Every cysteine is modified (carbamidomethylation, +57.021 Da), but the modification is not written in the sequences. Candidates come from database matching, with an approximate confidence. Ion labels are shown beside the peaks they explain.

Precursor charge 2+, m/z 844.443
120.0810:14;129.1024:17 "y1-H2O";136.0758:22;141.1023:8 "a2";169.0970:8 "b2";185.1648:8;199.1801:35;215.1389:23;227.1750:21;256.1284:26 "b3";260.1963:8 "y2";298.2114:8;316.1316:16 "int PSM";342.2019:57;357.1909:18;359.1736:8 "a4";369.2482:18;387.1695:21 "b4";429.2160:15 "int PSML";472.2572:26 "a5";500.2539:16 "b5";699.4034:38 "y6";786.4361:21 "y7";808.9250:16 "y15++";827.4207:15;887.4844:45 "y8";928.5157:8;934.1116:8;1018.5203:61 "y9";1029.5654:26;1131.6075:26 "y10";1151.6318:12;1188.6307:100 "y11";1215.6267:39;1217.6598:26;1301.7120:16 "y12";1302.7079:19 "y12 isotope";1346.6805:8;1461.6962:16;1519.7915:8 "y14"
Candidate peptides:
1) APSMLGLMTSPENVLK [0.99]
Modified residues: none
Chemical formula: C73H126N18O23S2
Monoisotopic mass: 1686.8685 Da
Share of listed intensity explained: 58%
From protein: Oncostatin-M-specific receptor subunit beta (OSMR, Q99650)
Protein positions: 880-895
Stretches of unproven order: P11-V14, L15-K16

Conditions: The sample was sourced from Homo sapiens. Sample conditions: strain: A549; material: cells; treatment: TNF-alpha; extract: FLAG-TNF receptor complex pull-down, in-gel digestion; method: SILAC labelling; fraction: 3. The protein sample was treated with trypsin for digestion. Fragmentation type: HCD.